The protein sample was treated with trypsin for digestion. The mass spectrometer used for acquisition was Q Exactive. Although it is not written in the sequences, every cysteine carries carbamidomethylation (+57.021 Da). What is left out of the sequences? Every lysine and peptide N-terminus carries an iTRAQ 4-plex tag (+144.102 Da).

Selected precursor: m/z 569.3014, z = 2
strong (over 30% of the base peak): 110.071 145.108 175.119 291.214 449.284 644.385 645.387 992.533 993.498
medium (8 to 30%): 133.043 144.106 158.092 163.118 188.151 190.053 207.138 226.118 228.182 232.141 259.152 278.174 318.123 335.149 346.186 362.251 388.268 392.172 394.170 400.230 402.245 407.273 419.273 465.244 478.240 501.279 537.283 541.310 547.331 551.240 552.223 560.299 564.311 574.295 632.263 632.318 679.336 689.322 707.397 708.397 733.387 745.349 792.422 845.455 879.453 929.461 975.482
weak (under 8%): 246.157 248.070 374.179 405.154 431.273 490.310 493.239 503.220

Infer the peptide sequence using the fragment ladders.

At charge 2+, a precursor m/z of 569.3014 gives a neutral mass of 1136.588 Da.

y-ion series, C-terminus onward, starting at 19.018 (water plus a proton):
y1 291.214: +272.196 = K(+144.10)
y2 362.251: +71.037 = A
y3 449.284: +87.033 = S
y4 564.311: +115.027 = D
y5 679.336: +115.025 = D
y6 792.422: +113.086 = L/I
y7 879.453: +87.031 = S
Spacing between the final y ion and MH+: 258.14 = N with the terminal +144.10

b series, read from the N-terminus, beginning at a proton (1.007):
b1 259.152: +258.145 = N with the terminal +144.10
b2 346.186: +87.034 = S
b4 574.295: +228.109 = a gap that may be D + L/I, or E + V, or M + P (this step gives no order)
b5 689.322: +115.027 = D
What remains between the final b ion and the whole peptide (MH+, less water)? 430.26 = a gap (residues unknown)

The matched sequence, NSLDDSAK, has a theoretical mass of 1136.592 Da. The steps do not tell L from I, so the letters chosen there are not shown by the ladders.

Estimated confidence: 99%
Annotation:
291.214,y1+
362.251,y2+
449.284,y3+
564.311,y4+
679.336,y5+
792.422,y6+
879.453,y7+
259.152,b1+
346.186,b2+
574.295,b4+
689.322,b5+
431.273,a3+
560.299,precursor-H2O++
145.108,tag ion